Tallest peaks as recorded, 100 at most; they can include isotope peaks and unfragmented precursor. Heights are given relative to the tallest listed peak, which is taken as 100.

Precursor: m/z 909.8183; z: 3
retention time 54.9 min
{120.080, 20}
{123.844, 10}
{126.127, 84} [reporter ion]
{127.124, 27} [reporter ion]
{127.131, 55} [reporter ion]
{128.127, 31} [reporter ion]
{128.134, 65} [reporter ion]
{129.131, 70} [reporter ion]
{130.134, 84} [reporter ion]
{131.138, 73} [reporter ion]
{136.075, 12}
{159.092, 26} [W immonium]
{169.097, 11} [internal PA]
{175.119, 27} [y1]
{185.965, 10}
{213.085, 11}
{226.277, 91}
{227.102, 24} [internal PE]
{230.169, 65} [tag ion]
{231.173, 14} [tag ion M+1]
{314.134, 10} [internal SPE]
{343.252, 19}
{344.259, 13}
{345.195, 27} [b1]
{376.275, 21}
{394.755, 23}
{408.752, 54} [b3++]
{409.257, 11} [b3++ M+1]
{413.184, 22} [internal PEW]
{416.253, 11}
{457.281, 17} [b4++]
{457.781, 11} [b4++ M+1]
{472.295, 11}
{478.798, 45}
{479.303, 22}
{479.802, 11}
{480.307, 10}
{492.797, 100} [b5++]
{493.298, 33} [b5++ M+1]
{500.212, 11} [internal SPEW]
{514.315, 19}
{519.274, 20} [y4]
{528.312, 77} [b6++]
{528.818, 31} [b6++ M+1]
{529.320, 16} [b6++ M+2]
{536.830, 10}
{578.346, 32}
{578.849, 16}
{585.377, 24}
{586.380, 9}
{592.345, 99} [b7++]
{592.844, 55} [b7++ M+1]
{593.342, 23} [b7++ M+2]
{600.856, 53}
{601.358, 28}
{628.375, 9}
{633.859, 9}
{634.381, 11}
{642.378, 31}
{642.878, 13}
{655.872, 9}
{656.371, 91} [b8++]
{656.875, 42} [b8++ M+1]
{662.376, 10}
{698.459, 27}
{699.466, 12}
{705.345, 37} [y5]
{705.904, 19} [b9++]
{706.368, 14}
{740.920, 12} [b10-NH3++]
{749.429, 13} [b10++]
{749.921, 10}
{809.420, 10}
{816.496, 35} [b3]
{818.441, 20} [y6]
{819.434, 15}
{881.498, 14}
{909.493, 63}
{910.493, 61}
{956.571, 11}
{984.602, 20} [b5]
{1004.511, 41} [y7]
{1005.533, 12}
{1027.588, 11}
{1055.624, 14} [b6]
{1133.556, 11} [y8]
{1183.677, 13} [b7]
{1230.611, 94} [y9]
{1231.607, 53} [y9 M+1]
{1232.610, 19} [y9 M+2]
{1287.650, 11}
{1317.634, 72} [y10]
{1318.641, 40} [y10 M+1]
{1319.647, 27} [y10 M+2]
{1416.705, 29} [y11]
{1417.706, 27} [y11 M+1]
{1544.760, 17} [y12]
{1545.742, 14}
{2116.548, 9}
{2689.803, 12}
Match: [+229.1629]-DK[+229.1629]NPAAQQVSPEWIWAC[+57.0215]IR (high, 99%)
PTMs: a TMT 6/10/11-plex tag on the N-terminus, a TMT 6/10/11-plex tag on K2 and carbamidomethylation on C17 | Elemental formula: C117[13C]8H193N31[15N]2O33S | Share of listed intensity explained: 68% | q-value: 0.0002 | Protein match: DNA ligase 3 (LIG3, P49916) | Residues: 983-1001 | Measured neutral mass: 2726.433 Da | Order not fixed by the main ion series: K2-N3, A16-I18

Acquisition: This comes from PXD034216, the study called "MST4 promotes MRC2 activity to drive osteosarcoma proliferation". Sample source (organism): Homo sapiens. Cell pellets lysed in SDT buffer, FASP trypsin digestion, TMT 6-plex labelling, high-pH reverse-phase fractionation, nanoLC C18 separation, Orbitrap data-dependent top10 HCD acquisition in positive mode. Recorded for this sample: strain: SaOS-2; material: osteosarcoma cells; tmt mix: MST4 overexpression and empty vector control, three replicates each. Enzyme used for proteolysis: trypsin. Fragmentation: HCD; instrument: Orbitrap Fusion.